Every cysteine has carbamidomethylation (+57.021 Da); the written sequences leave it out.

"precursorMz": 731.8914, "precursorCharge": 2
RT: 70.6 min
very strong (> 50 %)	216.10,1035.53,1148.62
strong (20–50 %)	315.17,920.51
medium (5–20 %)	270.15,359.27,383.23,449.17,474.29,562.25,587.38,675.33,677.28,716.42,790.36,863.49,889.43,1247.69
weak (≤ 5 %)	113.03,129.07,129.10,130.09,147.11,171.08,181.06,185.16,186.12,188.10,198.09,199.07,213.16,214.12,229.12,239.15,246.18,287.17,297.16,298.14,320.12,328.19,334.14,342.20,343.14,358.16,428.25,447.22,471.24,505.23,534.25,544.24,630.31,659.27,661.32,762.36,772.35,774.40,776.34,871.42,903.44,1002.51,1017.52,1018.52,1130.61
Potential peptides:
* TNVIDGFEIDLVK, probability 0.99
Chemical formula: C66H107N15O22
Explained intensity: 79%
Bonds covered: 11 of 12
Measured neutral mass: 1461.768 Da
Residues the ladder does not order: T1-N2
Marked peaks: y1-H2O at 129.10, y1-NH3 at 130.09, y1 at 147.11, internal VI-CO at 185.16, internal NV-CO at 186.12, a2 at 188.10, b2-H2O at 198.09, b2-NH3 at 199.07, internal VI at 213.16, internal NV at 214.12, b2 at 216.10, internal ID at 229.12, y2 at 246.18, a3 at 287.17, b3-H2O at 297.16, b3-NH3 at 298.14, b3 at 315.17, internal DGF at 320.12, internal VID at 328.19, internal GFE at 334.14, internal IDL at 342.20, internal EID at 358.16, y3 at 359.27, b4 at 428.25, internal GFEI at 447.22, internal DGFE at 449.17, internal EIDL at 471.24, y4 at 474.29, internal FEID at 505.23, y5 at 587.38, y6 at 716.42, y7 at 863.49, y8 at 920.51, y9-H2O at 1017.52, y9-NH3 at 1018.52, y9 at 1035.53, y10-H2O at 1130.61, y10 at 1148.62, y11 at 1247.69

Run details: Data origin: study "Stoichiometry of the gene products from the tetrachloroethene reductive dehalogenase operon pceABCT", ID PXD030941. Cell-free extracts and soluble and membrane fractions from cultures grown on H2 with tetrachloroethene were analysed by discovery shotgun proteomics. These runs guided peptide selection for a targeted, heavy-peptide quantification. Digestion of the proteins employed trypsin. Note that the instrument was Orbitrap Exploris 480.